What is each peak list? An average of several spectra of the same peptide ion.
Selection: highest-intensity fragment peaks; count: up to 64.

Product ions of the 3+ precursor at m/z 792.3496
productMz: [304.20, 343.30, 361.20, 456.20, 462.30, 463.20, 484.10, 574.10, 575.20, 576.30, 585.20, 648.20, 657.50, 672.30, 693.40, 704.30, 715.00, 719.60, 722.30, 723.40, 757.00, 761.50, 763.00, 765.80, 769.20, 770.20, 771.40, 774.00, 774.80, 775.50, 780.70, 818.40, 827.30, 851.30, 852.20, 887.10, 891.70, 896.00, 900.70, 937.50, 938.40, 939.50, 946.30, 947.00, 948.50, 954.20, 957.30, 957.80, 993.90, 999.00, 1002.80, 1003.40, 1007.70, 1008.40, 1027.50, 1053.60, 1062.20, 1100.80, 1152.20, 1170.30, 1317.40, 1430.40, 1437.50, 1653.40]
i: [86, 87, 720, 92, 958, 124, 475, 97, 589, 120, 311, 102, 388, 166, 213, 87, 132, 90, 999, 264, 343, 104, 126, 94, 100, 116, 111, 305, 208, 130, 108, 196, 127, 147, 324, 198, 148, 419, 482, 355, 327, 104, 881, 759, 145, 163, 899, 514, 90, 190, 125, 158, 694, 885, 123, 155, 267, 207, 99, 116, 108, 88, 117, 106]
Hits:
#1 AADLITSDC[Carbamidomethyl]DPYDSEFITGER (0.99)
Modified residues: carbamidomethylation on C9 | Intensity explained: 69% | Protein match: Isocitrate lyase (aceA, P0A9G6) | Location: 237-257 | Protein's organism: Escherichia coli
Explained peaks: 304.20: y2, 361.20: y3, 462.30: y4, 575.20: y5, 722.30: y6, 851.30: y7, 1053.60: y9, 657.50: y11++, 715.00: y12++, 852.20: y14++, 896.00: y15++, 946.30: y16++, 1003.40: y17++, 1152.20: y20++, 484.10: b5, 585.20: b6, 672.30: b7, 1062.20: b10, 1437.50: b13, 719.60: b13++, 763.00: b14++, 1653.40: b15, 827.30: b15++, 900.70: b16++, 957.30: b17++, 1008.40: b18++, 1100.80: b20++, 704.30: y6-H2O, 648.20: y11-H2O++, 993.90: y17-H2O++, 769.20: b8-H2O, 818.40: b15-H2O++, 891.70: b16-H2O++, 948.50: b17-H2O++, 999.00: b18-H2O++, 1027.50: b19-H2O++, 456.20: a5, 463.20: y4 13C, 576.30: y5 13C, 723.40: y6 13C

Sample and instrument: Biological source: Escherichia coli. The spectra were recorded with CID fragmentation. Fragments were measured at unit resolution, so match them within 0.5 m/z.